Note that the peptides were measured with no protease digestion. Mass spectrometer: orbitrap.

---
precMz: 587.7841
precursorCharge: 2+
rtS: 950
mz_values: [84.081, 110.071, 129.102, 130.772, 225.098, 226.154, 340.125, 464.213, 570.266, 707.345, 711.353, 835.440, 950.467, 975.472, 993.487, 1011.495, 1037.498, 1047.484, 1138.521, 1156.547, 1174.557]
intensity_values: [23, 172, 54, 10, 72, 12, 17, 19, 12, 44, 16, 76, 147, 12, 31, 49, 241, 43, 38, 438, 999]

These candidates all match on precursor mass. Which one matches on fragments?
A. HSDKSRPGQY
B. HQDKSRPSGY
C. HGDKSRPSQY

Answer: A
Ion types: b and y; matched: 9 for A, 2 for B and 2 for C.

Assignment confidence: very high
Marked peaks:
ion	m/z
p	1174.557
y_9	1037.498
imm(H)	110.071
y_8	950.467
y_7	835.440
b_2	225.098
y_6	707.345
b_9	993.487
imm(K-17)	84.081
y_4	464.213
b_3	340.125
b_6	711.353
b_9-18	975.472